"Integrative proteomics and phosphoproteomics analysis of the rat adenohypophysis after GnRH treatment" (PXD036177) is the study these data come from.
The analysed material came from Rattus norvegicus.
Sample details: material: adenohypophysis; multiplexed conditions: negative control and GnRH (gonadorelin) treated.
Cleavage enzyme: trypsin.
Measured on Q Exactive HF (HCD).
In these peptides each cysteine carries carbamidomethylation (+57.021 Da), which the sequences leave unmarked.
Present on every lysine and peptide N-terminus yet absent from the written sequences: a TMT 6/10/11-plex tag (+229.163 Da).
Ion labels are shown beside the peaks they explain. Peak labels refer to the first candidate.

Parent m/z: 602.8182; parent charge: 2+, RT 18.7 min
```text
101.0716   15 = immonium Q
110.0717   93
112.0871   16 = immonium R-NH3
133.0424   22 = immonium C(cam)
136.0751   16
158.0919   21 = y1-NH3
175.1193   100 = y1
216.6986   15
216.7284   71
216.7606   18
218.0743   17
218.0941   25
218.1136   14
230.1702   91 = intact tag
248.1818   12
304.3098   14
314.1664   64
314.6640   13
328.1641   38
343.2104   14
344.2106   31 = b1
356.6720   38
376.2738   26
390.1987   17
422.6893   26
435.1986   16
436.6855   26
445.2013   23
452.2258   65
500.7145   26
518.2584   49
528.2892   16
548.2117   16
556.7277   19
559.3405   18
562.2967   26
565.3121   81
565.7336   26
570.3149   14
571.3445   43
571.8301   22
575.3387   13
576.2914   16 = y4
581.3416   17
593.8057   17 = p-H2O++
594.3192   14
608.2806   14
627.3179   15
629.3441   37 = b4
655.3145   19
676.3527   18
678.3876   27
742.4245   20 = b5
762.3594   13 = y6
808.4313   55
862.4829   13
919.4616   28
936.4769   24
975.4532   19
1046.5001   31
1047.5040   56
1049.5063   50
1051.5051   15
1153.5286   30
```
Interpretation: NVGELCQR (0.90)
Calculated mass: 1203.6233 Da
Matched intensity: 21%
Bond coverage: 5 of 7
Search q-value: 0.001
Taxon: Rattus norvegicus
Order not fixed by the main ion series: G3-E4, C6-Q7